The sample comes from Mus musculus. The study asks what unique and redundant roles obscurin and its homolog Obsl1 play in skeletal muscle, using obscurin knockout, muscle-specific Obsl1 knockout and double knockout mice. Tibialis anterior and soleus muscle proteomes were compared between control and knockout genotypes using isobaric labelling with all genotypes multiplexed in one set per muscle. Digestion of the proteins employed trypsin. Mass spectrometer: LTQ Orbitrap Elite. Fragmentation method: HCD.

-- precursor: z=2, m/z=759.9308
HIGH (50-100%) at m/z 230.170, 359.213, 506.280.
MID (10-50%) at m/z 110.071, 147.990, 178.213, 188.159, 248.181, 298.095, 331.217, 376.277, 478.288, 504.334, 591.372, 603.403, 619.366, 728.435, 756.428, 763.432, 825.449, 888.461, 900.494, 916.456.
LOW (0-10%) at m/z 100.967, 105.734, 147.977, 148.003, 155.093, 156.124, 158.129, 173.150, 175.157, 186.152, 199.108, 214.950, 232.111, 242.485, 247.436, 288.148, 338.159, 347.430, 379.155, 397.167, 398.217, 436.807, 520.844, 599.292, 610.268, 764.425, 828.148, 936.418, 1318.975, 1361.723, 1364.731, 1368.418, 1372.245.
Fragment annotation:
230.170: tag ion
359.213: b1
506.280: b2
619.366: b3
376.277: y1
331.217: a1
763.432: y4
110.071: imm H
504.334: y2
478.288: a2
756.428: b4
603.403: y3
900.494: y5
728.435: a4
298.095: int HC(cam)
916.456: b5
591.372: a3
888.461: a5
398.217: int FLH
397.167: int HC(cam)V
Possible sequences:
  (tmt)-EFLHC(cam)VQK(tmt), probability 99%
Monoisotopic mass: 1517.8430 Da
Explained intensity: 69%
Bond coverage: 7 of 7
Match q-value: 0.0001
Protein match: Carnitine O-palmitoyltransferase 2, mitochondrial (Cpt2, P52825)
Protein positions: 635-642
Species: Mus musculus
Precursor neutral mass: 1517.847 Da
Order not shown by the fragments: none